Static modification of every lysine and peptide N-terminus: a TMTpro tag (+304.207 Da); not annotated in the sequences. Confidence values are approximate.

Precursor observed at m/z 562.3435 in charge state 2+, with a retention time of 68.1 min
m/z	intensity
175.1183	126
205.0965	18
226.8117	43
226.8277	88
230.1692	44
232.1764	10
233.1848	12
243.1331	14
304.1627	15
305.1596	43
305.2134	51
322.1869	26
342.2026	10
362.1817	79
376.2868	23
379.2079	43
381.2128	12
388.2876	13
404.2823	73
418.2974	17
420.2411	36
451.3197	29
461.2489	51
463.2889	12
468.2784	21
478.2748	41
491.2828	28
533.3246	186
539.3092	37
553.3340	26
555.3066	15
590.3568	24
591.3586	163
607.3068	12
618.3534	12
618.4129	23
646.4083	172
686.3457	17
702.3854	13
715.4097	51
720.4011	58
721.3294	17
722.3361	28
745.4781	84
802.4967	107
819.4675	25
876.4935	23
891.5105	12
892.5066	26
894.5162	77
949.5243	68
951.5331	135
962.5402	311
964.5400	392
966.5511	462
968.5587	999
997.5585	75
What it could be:
#1 VEIVGFR - 99%
Modified residues: only the fixed ones
Mass error: +0.2 ppm
Backbone bonds with an ion: 6 of 6
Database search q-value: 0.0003
Labelled peaks:
mz,ion
533.3246,b2
646.4083,b3
591.3586,y5
175.1183,y1
802.4967,b5
745.4781,b4
362.1817,y3-NH3
404.2823,b1
720.4011,y6
461.2489,y4-NH3
305.2134,cleaved tag
305.1596,y2-NH3
379.2079,y3
478.2748,y4
553.3340,precursor-H2O++
322.1869,y2
376.2868,a1
618.4129,a3
304.1627,int. VGF
702.3854,y6-H2O
342.2026,int. EIV

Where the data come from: The protein sample was treated with trypsin for digestion. Instrument | Orbitrap Fusion Lumos.